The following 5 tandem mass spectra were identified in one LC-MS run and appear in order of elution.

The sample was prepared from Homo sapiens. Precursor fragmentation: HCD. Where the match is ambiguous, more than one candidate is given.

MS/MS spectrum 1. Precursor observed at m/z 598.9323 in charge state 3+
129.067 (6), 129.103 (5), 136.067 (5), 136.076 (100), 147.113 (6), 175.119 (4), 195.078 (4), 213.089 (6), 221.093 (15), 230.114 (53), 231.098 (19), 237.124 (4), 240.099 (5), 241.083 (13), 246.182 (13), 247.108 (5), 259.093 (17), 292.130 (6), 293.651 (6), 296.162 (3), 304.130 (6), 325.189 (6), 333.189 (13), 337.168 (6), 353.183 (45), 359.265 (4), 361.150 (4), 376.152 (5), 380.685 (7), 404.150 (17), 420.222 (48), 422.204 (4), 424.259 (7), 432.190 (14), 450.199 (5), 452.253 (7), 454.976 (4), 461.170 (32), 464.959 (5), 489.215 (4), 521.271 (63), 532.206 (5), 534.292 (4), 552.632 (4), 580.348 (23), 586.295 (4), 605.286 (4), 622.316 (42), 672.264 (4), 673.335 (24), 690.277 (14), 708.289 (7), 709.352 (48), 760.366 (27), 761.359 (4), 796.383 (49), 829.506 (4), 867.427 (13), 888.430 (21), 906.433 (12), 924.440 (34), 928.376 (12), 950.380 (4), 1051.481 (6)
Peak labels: 136.076 [Imm-Y], 521.271 [y5], 230.114 [int AGT], 796.383 [y8], 709.352 [y7], 420.222 [y4], 622.316 [y6], 924.440 [y10], 461.170 [b4-H2O], 231.098 [a2], 404.150 [b3-H2O], 259.093 [b2], 221.093 [int YG], 690.277 [b7-H2O], 867.427 [y9], 333.189 [y3], 241.083 [b2-H2O], 906.433 [y10-H2O], 928.376 [b9], 708.289 [b7], 129.067 [int GA], 292.130 [int YGA], 532.206 [b5-H2O], 175.119 [y1], 605.286 [y6-NH3]
Candidate peptides:
- Q[Deamidated]EYGAGTYGASSTTSTGR: 99%
Calculated monoisotopic mass: 1793.7704 Da
Measured neutral mass: 1793.775 Da
Order not shown by the fragments: Q1-E2, Y3-T7, T16-G17

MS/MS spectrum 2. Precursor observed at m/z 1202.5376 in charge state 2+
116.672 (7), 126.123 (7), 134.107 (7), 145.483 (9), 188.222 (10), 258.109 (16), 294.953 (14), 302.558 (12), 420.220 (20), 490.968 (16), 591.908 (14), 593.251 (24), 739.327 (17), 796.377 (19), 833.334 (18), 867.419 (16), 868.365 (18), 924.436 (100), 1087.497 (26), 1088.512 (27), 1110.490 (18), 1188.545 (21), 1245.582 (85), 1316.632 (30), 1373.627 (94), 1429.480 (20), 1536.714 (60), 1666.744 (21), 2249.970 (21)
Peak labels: 924.436 [y10], 1373.627 [y15], 1245.582 [y13], 1536.714 [y16], 1316.632 [y14], 1087.497 [y11], 593.251 [b6-H2O], 1188.545 [y12], 420.220 [y4], 796.377 [y8], 868.365 [b8], 739.327 [b7], 867.419 [y9], 258.109 [b3-H2O]
Candidate peptides:
- TSSYTAQEYGAGTYGASSTTSTGR: 90%
Calculated monoisotopic mass: 2403.0462 Da
Measured neutral mass: 2403.061 Da
Order not shown by the fragments: T1-Q7, S17-T20, S21-R24

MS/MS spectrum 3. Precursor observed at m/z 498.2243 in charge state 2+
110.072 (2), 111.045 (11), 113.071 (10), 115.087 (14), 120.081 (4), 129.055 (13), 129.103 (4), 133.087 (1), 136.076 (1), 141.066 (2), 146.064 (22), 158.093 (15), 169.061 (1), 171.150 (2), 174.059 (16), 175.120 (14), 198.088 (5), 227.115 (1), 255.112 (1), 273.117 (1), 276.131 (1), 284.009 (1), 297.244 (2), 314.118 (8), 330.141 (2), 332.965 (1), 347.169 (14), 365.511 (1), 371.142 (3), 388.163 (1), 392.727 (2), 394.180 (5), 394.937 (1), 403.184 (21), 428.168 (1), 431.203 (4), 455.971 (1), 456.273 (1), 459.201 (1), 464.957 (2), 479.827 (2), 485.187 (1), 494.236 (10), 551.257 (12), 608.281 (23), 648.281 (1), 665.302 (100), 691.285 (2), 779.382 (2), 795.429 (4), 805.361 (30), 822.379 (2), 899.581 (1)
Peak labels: 665.302 [y7], 608.281 [y6], 158.093 [y1-NH3], 347.169 [y3], 175.120 [y1], 551.257 [y5], 494.236 [y4], 120.081 [Imm-F], 330.141 [y3-NH3], 648.281 [y7-NH3], 428.168 [b4-NH3], 273.117 [y2-NH3], 276.131 [y5++]
Candidate peptides:
- [Carbamyl]-MRGGGFGDR: 90%
Calculated monoisotopic mass: 994.4403 Da
Measured neutral mass: 994.434 Da
Order not shown by the fragments: M1-R2, G7-D8

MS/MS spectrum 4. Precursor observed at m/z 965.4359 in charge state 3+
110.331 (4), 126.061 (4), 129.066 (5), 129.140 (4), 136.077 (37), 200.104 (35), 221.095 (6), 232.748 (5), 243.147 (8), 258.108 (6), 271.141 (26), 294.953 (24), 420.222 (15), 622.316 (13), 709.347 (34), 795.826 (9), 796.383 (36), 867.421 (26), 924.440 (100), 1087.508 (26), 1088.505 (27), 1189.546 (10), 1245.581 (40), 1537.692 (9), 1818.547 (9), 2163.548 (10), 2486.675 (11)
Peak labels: 924.440 [y10], 1245.581 [y13], 136.077 [Imm-Y], 796.383 [y8], 200.104 [b3], 709.347 [y7], 1088.505 [y11 M+1], 271.141 [b4], 1087.508 [y11], 867.421 [y9], 420.222 [y4], 622.316 [y6], 243.147 [a4], 221.095 [int YG], 258.108 [int QE], 129.066 [b2]
Candidate peptides:
- GAAAYGTSSYTAQEYGAGTYGASSTTSTGR: 90%
Calculated monoisotopic mass: 2893.2638 Da
Measured neutral mass: 2893.286 Da
Order not shown by the fragments: G1-A2, Y5-A17, G18-T19, S27-R30

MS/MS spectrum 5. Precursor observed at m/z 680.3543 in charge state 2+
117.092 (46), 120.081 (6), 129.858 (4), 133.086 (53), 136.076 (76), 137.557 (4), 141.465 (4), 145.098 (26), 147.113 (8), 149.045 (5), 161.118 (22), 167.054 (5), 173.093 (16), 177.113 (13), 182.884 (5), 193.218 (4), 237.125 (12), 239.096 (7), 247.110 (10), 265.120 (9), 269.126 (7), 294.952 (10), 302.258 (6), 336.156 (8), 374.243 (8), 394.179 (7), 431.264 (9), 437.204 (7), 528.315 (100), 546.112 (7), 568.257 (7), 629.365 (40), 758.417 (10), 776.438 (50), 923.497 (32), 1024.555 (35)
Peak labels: 528.315 [y5], 136.076 [Imm-Y], 776.438 [y7], 629.365 [y6], 1024.555 [y9], 923.497 [y8], 145.098 [a2], 173.093 [b2], 237.125 [int YT-CO], 247.110 [int YT-H2O], 758.417 [y7-H2O], 265.120 [int YT], 431.264 [y4], 374.243 [y3], 336.156 [b3], 147.113 [y1], 437.204 [b4], 269.126 [int PGN], 120.081 [Imm-F]
Candidate peptides:
- TAYTFFTPGNLK: 99%
Calculated monoisotopic mass: 1358.6871 Da
Measured neutral mass: 1358.694 Da
Order not shown by the fragments: T1-A2, N10-L11